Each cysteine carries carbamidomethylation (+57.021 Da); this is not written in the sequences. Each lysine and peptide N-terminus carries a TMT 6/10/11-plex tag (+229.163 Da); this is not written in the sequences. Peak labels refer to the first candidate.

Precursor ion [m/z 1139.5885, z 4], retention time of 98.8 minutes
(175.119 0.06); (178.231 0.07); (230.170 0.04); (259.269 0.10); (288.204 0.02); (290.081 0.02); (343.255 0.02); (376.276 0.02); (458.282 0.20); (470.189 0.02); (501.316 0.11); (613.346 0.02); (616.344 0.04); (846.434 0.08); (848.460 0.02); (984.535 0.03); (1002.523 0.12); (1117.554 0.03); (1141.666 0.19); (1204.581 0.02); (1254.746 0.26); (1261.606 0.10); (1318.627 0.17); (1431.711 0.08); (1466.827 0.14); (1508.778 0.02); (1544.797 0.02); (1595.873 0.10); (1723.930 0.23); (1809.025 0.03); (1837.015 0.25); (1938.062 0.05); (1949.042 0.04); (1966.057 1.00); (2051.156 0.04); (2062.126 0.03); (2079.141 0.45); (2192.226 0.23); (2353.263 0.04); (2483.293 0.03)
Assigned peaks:
mz,ion
175.119,y1
230.170,tag ion
288.204,y2
290.081,CE internal
343.255,b1
458.282,b2
470.189,PDEQ internal
501.316,y4
616.344,y5
846.434,y7
1002.523,y9
1117.554,y10
1141.666,b6
1204.581,y11
1254.746,b7
1261.606,y12
1318.627,y13
1431.711,y14
1466.827,b9
1544.797,y15
1595.873,b10
1723.930,b11
1809.025,a12
1837.015,b12
1938.062,a13
1949.042,b13-NH3
1966.057,b13
2051.156,a14
2062.126,b14-NH3
2079.141,b14
2192.226,b15
First choice: LDPNKDLPDEQLEILCESGTDAVIIGGSDGVTEDNVLR
How sure: 99%
Precursor mass error: +4.3 ppm
Matched intensity: 92%
Bonds covered: 23 of 37
Protein's organism: Bacillus subtilis
Measured neutral mass: 4554.325 Da

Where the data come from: Sample species: Bacillus subtilis PY79. Experimental condition: strain: PY79; material: mature spores; extract: high pH reversed-phase peptide fraction; fraction: 2. The digesting enzyme was trypsin. The instrument used was Orbitrap Fusion.